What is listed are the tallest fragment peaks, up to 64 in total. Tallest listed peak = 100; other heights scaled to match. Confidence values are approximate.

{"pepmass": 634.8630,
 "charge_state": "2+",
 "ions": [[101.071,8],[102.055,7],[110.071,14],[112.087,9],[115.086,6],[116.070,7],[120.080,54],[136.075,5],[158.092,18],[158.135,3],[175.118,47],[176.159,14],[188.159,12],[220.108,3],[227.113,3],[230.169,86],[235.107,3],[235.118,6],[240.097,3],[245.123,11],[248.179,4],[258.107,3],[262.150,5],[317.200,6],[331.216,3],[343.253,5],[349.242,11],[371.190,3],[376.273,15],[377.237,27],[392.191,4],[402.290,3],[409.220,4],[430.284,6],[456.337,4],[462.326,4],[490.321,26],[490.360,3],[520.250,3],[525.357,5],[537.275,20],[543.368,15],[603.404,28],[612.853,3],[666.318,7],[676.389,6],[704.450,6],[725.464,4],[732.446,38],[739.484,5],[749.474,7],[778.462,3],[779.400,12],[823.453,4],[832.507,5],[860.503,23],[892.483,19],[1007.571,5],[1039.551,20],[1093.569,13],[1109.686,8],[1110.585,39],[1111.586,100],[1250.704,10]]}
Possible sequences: {"(+229.16)-FLLEQFSR": "99%"}
PTMs: a TMT 6/10/11-plex tag on the N-terminus | Elemental formula: C57[13C]4H94N13[15N]O15 | Calculated mass: 1267.7128 Da | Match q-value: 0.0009 | Source protein: Phospholipid-transporting ATPase (NEMVEDRAFT_v1g10129, A7SJW8) | Protein positions: 32-39 | Protein's organism: Nematostella vectensis
Fragment assignments:
mz,ion
101.071,imm(Q)
102.055,imm(E)
112.087,imm(R-NH3)
120.080,imm(F)
158.092,y(1)-NH3
175.118,y(1)
230.169,tag ion
235.107,internal FS
240.097,internal EQ-H2O
245.123,y(2)-NH3
258.107,internal EQ
262.150,y(2)
349.242,a(1)
371.190,internal LEQ
377.237,b(1)
392.191,y(3)-NH3
409.220,y(3)
462.326,a(2)
490.321,b(2)
520.250,y(4)-NH3
537.275,y(4)
603.404,b(3)
666.318,y(5)
704.450,a(4)
732.446,b(4)
779.400,y(6)
832.507,a(5)
860.503,b(5)
892.483,y(7)
1007.571,b(6)

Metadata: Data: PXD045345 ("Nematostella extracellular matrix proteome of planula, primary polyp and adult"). Biological source: Nematostella vectensis. Conditions of this sample: material: decellularized mesoglea (extracellular matrix). The enzyme used for digestion was trypsin. Which instrument? Q Exactive.